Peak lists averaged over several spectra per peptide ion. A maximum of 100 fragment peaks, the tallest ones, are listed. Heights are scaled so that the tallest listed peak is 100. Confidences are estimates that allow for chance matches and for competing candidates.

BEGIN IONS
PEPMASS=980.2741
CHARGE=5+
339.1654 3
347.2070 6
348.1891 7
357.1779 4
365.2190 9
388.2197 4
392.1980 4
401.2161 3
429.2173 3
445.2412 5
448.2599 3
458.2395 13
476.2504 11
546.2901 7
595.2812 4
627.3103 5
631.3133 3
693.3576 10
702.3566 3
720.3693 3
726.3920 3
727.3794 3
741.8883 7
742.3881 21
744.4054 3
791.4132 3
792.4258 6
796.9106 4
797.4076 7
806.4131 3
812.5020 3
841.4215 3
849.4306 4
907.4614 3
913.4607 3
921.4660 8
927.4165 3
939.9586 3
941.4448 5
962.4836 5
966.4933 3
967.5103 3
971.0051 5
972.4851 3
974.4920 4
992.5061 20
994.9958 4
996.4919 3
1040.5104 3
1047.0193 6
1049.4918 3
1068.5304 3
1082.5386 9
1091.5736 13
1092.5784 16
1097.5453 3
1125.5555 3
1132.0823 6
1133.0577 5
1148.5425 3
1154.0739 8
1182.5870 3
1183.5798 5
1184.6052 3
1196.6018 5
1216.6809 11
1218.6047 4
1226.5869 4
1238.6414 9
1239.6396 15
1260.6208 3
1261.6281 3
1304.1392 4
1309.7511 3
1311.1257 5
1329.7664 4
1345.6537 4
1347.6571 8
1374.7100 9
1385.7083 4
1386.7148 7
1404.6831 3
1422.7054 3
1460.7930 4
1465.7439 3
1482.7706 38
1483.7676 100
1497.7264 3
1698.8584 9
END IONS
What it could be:
1. MSPLPTVENQFTPTTAWSTSVGSGIGN[Deamidated]FYSNLHPALADNVVYAADR - 0.65
2. MSPLPTVEN[Deamidated]QFTPTTAWSTSVGSGIGNFYSNLHPALADNVVYAADR - 0.20
Protein match: Outer membrane protein assembly factor BamB (bamB, P77774)
Species: Escherichia coli
Assigned peaks, assuming the first: 595.2812 = y5 | 907.4614 = y8 | 1374.7100 = y13 | 913.4607 = y17(2+) | 994.9958 = y18(2+) | 1068.5304 = y19(2+) | 1239.6396 = y23(2+) | 1404.6831 = y27(2+) | 1218.6047 = y35(3+) | 429.2173 = b4 | 627.3103 = b6 | 726.3920 = b7 | 1097.5453 = b10 | 1345.6537 = b12 | 339.1654 = y6-NH3(2+) | 388.2197 = y7-H2O(2+) | 445.2412 = y8-H2O(2+) | 1260.6208 = y12-NH3 | 1226.5869 = b11-H2O | 401.2161 = a4 | 1261.6281 = y12-NH3+i

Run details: Derived from Escherichia coli. Fragmentation by HCD.